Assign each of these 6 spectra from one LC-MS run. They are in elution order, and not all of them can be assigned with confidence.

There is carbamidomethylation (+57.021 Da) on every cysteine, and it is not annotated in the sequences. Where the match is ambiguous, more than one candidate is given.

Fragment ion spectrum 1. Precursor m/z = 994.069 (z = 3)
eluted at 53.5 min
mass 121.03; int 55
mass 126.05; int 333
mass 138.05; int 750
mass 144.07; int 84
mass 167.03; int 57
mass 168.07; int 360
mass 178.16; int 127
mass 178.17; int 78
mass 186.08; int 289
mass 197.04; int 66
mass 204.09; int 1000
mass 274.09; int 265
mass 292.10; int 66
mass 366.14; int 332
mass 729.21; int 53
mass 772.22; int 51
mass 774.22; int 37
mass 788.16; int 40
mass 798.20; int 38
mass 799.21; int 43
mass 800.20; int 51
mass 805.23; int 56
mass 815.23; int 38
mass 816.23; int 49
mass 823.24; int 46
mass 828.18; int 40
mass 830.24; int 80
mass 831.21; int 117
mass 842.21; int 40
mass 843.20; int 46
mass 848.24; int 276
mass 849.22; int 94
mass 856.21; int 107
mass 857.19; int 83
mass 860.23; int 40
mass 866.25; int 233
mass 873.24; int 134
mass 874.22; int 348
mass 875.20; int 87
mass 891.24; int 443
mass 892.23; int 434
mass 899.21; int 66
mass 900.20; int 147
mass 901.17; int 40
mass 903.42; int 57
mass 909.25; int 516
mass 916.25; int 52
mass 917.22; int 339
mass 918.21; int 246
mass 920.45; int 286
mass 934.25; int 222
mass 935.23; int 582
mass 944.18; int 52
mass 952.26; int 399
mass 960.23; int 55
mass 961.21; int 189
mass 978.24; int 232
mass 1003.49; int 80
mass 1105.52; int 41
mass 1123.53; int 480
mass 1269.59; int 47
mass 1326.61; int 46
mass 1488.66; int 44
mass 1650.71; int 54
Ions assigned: none made
Candidate: no reliable match
Precursor neutral mass: 2979.185 Da

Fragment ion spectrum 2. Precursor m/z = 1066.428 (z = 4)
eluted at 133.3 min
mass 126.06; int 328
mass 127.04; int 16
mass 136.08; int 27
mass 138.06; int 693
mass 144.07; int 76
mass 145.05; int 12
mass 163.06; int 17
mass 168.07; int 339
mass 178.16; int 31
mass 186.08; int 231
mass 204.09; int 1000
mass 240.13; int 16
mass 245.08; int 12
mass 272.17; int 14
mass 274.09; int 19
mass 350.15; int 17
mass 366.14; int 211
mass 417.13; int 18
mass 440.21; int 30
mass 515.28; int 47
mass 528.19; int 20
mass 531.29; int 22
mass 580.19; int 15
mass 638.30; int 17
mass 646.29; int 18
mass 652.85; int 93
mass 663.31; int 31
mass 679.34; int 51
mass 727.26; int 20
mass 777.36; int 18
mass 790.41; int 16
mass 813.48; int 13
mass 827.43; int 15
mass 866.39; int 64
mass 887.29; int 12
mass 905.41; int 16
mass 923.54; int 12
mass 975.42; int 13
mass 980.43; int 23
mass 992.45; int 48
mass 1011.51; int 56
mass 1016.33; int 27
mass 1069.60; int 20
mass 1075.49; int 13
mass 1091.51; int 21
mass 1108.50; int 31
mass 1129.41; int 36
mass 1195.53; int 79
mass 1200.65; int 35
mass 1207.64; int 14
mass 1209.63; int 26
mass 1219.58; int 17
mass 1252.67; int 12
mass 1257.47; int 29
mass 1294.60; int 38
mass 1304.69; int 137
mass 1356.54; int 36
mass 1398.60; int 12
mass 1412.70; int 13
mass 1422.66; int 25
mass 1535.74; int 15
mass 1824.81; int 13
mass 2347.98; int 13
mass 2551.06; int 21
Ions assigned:
204.09  HexNAc
138.06  HexNAc fragment
168.07  HexNAc-2H2O
186.08  HexNAc-H2O
366.14  HexHexNAc
144.07  HexNAc fragment
992.45  y10
1356.54  b11
1129.41  b9
663.31  y6
1257.47  b10
136.08  Y immonium
1016.33  b8
1091.51  y11
2551.06  Y1
528.19  Hex2HexNAc
727.26  b6
417.13  b4
777.36  y7
646.29  y6-NH3
1219.58  y12
905.41  y9
580.19  b5
975.42  y10-NH3
2347.98  Y0
887.29  b7
245.08  b2
Candidate: DEGDYFCELQVSGANPMSSNK carrying about 1915 Da of N-glycan of unsettled composition
Confidence in the match: high
Precursor neutral mass: 4261.683 Da

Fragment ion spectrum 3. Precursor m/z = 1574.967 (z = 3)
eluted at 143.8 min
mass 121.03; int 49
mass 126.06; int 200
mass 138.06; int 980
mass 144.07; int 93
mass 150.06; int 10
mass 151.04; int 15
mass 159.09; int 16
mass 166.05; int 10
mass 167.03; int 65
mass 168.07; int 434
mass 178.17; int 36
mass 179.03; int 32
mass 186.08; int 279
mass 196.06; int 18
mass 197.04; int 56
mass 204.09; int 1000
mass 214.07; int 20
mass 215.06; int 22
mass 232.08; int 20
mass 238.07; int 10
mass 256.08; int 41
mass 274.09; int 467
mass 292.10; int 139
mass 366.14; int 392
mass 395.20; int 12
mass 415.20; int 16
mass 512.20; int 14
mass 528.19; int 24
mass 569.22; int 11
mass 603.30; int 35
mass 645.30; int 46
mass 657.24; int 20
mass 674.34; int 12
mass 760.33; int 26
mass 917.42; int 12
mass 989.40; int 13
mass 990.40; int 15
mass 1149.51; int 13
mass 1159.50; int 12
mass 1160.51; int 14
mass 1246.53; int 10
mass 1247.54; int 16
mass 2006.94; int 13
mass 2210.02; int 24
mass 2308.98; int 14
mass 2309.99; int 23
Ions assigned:
204.09  HexNAc
138.06  HexNAc fragment
274.09  NeuAc-H2O
168.07  HexNAc-2H2O
366.14  HexHexNAc
186.08  HexNAc-H2O
292.10  NeuAc
144.07  HexNAc fragment
603.30  y5
2210.02  Y1
528.19  Hex2HexNAc
657.24  HexHexNAcNeuAc
512.20  HexHexNAcFuc
1149.51  y10
2006.94  Y0
674.34  y6
917.42  y8
Candidate: AVISMLN[Glycan:HexNAc5Hex6Fuc1NeuAc2]ETMNEAPEETK
Confidence in the match: high
Mods: an N-glycan of composition HexNAc5Hex6Fuc1NeuAc2 on N7 | Theoretical neutral mass: 4721.8962 Da | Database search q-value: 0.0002 | Precursor neutral mass: 4721.879 Da | Order taken from the database: A1-E8, T9-M10, N11-E12, P14-K18

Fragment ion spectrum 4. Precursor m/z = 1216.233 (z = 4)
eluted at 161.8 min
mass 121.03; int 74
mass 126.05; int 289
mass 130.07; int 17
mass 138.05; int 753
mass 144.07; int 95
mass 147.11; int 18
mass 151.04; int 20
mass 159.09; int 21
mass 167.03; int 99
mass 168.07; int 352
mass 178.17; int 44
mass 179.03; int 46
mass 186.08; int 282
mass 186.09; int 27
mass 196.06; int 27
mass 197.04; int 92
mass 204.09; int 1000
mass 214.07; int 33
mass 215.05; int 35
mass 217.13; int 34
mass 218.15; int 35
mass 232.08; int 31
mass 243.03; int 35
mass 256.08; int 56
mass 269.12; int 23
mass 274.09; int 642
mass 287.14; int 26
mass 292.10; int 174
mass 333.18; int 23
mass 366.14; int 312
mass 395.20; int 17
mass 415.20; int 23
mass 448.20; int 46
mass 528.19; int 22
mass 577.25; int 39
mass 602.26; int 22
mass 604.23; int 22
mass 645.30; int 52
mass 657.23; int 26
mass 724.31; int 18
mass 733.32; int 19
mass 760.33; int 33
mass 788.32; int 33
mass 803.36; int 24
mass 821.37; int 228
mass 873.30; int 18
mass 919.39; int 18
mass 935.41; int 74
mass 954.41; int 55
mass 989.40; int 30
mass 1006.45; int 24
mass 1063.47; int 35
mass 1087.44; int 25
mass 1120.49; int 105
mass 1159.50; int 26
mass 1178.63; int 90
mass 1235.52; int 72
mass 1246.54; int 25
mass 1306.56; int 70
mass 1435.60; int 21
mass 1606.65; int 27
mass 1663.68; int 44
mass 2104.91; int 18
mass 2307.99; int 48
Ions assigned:
204.09  HexNAc
138.05  HexNAc fragment
274.09  NeuAc-H2O
168.07  HexNAc-2H2O
366.14  HexHexNAc
186.08  HexNAc-H2O
292.10  NeuAc
144.07  HexNAc fragment
645.30  y5
2307.99  Y1
760.33  y6
989.40  y8
1159.50  y10
657.23  HexHexNAcNeuAc
1246.54  y11
415.20  b3
528.19  Hex2HexNAc
159.09  W immonium
2104.91  Y0
395.20  y3
Candidate: LDWLGNCSGLNDDSYGYR, glycosylated (about 2757 Da of glycan, composition uncertain)
Confidence in the match: high
Precursor neutral mass: 4860.903 Da

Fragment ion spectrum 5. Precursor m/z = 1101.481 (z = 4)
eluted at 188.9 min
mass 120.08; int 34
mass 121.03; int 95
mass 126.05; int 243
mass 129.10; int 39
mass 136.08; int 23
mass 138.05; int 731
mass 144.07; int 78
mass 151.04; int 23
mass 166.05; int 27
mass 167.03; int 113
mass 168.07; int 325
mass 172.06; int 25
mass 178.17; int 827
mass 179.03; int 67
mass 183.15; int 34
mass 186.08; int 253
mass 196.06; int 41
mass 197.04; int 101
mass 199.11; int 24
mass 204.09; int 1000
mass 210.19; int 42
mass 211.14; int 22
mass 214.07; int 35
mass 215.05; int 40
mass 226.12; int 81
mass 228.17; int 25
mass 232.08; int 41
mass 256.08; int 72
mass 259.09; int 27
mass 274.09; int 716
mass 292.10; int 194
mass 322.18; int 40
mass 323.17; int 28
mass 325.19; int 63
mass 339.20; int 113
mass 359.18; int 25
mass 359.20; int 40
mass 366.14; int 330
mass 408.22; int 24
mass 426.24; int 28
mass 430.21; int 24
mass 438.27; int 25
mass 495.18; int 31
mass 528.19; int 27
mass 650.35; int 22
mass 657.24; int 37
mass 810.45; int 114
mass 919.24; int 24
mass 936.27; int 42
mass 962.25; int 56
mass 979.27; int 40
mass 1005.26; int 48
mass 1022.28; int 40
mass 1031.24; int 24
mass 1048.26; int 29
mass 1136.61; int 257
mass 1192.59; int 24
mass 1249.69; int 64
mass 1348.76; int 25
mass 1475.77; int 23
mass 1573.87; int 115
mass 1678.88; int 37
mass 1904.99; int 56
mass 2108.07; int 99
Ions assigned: none made
Candidate: no peptide assigned
Precursor neutral mass: 4401.895 Da

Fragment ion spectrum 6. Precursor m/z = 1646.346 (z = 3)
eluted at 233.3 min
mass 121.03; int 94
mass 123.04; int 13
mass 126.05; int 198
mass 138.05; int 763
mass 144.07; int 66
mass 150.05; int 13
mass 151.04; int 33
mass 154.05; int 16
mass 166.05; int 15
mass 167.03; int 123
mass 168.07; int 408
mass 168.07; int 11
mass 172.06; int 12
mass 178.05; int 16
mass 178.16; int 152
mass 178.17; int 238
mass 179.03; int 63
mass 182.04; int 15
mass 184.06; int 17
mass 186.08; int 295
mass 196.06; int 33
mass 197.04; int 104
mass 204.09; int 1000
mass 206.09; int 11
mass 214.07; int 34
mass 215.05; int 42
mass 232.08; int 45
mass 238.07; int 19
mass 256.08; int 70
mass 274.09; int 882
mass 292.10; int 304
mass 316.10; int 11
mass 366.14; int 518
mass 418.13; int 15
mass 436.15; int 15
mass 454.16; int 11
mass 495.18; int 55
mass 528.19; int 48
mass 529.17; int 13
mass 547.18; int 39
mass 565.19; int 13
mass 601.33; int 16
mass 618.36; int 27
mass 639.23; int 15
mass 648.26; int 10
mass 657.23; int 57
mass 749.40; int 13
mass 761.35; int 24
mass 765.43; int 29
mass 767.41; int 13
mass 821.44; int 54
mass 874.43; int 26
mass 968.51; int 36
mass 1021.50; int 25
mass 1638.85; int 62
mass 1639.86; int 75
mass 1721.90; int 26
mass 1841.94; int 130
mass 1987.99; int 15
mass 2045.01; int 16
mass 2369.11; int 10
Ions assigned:
204.09  HexNAc
274.09  NeuAc-H2O
138.05  HexNAc fragment
366.14  HexHexNAc
168.07  HexNAc-2H2O
292.10  NeuAc
186.08  HexNAc-H2O
1841.94  Y1
1639.86  Y0 isotope
144.07  HexNAc fragment
1638.85  Y0
657.23  HexHexNAcNeuAc
528.19  Hex2HexNAc
765.43  y6
618.36  y5
874.43  b8
1021.50  b9
761.35  b7
2045.01  Y2
601.33  y5-NH3
1987.99  Y1+Fuc
648.26  b6
2369.11  Y4
Candidate: MTQESALIFPFLN[Glycan:HexNAc5Hex6Fuc1NeuAc4]K
Confidence in the match: high
Mods: an N-glycan of composition HexNAc5Hex6Fuc1NeuAc4 on N13 | Theoretical neutral mass: 4936.0021 Da | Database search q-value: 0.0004 | Precursor neutral mass: 4936.016 Da | Order taken from the database: M1-A6, P10-K14

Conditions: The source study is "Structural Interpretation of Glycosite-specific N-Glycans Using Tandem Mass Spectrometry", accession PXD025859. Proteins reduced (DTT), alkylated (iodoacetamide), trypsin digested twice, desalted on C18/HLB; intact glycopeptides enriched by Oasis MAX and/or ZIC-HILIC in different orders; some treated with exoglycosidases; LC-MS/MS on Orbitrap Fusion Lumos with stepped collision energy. Conditions of this sample: organism: Mus musculus; material: brain; treatment: untreated; extract: C18 desalting, MAX then HILIC glycopeptide enrichment. Digested with trypsin. Tandem mass spectra were obtained on Orbitrap Fusion Lumos by means of HCD fragmentation.